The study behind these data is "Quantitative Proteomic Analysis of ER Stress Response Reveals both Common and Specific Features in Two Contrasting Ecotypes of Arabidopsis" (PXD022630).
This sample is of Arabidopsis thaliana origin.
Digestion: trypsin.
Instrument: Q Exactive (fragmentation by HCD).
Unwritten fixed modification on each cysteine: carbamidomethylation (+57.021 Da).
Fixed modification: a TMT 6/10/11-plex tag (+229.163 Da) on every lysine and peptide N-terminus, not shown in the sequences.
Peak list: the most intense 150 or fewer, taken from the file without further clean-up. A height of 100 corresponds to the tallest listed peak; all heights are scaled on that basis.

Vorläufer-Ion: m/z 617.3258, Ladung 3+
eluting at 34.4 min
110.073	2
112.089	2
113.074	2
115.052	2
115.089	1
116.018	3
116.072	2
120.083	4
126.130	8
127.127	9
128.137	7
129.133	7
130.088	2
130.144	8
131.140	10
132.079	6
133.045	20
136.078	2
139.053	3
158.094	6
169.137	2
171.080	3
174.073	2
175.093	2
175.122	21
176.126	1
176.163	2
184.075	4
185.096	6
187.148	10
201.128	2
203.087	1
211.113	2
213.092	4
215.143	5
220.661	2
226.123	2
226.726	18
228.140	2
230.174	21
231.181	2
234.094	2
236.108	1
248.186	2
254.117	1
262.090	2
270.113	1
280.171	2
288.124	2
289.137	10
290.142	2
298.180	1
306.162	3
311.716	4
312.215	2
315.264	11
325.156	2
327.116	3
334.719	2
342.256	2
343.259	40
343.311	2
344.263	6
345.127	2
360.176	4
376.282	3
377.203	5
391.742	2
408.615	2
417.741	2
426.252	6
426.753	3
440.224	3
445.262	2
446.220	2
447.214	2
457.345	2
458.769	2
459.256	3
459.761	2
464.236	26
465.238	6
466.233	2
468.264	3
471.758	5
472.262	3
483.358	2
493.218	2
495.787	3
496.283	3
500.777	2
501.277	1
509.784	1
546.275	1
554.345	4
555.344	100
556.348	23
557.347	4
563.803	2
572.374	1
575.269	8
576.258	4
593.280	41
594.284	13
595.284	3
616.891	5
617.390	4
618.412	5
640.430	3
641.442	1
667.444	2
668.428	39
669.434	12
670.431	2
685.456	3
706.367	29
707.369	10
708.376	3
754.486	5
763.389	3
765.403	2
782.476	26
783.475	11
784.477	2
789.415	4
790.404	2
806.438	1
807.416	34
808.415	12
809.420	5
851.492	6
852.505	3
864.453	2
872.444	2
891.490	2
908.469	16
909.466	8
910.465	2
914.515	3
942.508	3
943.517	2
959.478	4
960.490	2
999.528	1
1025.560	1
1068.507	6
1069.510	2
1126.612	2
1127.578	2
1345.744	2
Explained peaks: 175.12 [y1 +R]; 306.16 [y2 +M]; 377.20 [y3 +A]; 464.24 [y4 +S]; 593.28 [y5 +E]; 706.37 [y6 +I]; 807.42 [y7 +T]; 908.47 [y8 +T]; 1068.51 [y9 +C]; 343.26 [b1 +L]; 555.34 [b3 +PD]; 668.43 [b4 +L]; 782.48 [b5 +N]; 942.51 [b6 +C]; 158.09 [y1-NH3]; 289.14 [y2-NH3]; 360.18 [y3-NH3]; 446.22 [y4-H2O]; 447.21 [y4-NH3]; 575.27 [y5-H2O]; 576.26 [y5-NH3]; 1127.58 [b8-NH3]; 315.26 [a1]; 640.43 [a4]; 754.49 [a5]; 914.52 [a6]; 175.09 [internal AM-CO]; 185.10 [internal PD-CO]; 187.15 [internal TI-CO]; 203.09 [internal AM]; 213.09 [internal PD]; 215.14 [internal TI]; 228.14 [internal LN]; 234.09 [internal CT-CO]; 262.09 [internal CT]; 270.11 [internal ESA-H2O]; 288.12 [internal ESA]; 440.22 [internal PDLN]; 112.09 [immonium R-NH3]; 133.05 [immonium C(cam)]; 230.17 [cleaved tag]; 126.13 [reporter]; 127.13 [reporter]; 128.14 [reporter]; 129.13 [reporter]; 130.14 [reporter]; 131.14 [reporter]; 176.13 [y1 isotope]; 231.18 [cleaved tag isotope]; 290.14 [y2-NH3 isotope]; 344.26 [b1 isotope]; 465.24 [y4 isotope]; 466.23 [y4 2nd isotope]; 556.35 [b3 isotope]; 557.35 [b3 2nd isotope]; 594.28 [y5 isotope]; 595.28 [y5 2nd isotope]; 641.44 [a4 isotope]; 669.43 [b4 isotope]; 670.43 [b4 2nd isotope]; 707.37 [y6 isotope]; 708.38 [y6 2nd isotope]; 783.48 [b5 isotope]; 784.48 [b5 2nd isotope]; 808.42 [y7 isotope]; 809.42 [y7 2nd isotope]; 909.47 [y8 isotope]; 910.47 [y8 2nd isotope]; 943.52 [b6 isotope]; 1069.51 [y9 isotope]
Top candidate: LPDLNCTTIESAMR (firm, 99%)
Modified residues: only the fixed ones; Elemental formula: C74[13C]4H133N20[15N]O26S2; Matched intensity: 77%; Cleavages seen: 12 of 13; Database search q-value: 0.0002; Order not shown by the fragments: P2-D3